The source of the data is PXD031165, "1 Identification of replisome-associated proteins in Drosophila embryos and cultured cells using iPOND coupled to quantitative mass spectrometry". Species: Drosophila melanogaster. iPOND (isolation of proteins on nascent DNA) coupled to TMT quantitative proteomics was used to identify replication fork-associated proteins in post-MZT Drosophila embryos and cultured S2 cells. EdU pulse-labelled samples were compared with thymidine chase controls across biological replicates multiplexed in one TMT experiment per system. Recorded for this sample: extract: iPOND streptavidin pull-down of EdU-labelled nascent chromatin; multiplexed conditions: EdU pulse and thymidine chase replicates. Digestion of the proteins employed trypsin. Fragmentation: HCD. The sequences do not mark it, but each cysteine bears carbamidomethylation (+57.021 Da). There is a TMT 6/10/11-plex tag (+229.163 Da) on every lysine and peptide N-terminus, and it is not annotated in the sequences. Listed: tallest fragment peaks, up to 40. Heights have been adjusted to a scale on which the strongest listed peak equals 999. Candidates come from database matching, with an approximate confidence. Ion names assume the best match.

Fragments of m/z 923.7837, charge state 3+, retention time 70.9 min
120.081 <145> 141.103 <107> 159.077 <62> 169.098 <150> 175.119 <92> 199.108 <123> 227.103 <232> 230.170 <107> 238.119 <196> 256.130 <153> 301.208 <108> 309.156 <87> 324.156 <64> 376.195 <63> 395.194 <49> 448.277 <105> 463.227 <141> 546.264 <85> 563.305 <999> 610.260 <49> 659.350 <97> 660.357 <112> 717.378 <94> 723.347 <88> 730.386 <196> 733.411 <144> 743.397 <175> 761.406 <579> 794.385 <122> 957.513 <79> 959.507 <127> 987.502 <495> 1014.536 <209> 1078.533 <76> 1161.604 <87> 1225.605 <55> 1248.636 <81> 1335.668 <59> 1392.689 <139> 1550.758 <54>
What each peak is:
120.081	immonium F
141.103	internal-PA-CO
159.077	internal-AS
169.098	internal-PA
175.119	y1
199.108	internal-PT
227.103	internal-PE
230.170	whole tag
238.119	internal-PAS-H2O
256.130	internal-PAS
301.208	b1
324.156	internal-PEP
376.195	y3
395.194	internal-PEPA
448.277	b2
463.227	y4
546.264	y5-CH4SO
563.305	b3
610.260	y5
659.350	y6-CH4SO
660.357	b4
723.347	y6
730.386	y7-CH4SO
733.411	a5
743.397	b5-H2O
761.406	b5
794.385	y7
957.513	y9-CH4SO
959.507	a7
987.502	b7
1014.536	y10-CH4SO
1078.533	y10
1161.604	y11-CH4SO
1225.605	y11
1248.636	y12-CH4SO
1335.668	y13-CH4SO
1392.689	y14-CH4SO
1550.758	y16-CH4SO
Top candidate: AFDPTPEPASAGSSFGNLALM(+15.99)SNSR
Confidence: 0.99
Alternative assignments: -
Molecular formula: C116[13C]4H186N31[15N]O41S; Calculated mass: 2768.3278 Da; Mass error: +0.5 ppm; Bonds covered: 14 of 24; From protein: Mitochondrial import inner membrane translocase subunit Tim21 (Dmel\CG7382, Q9VMR0); Residues: 210-234; Taxon: Drosophila melanogaster; Neutral mass: 2768.329 Da; Residues whose order the peaks leave open: P6-E7, P8-S14, G16-L18, N23-S24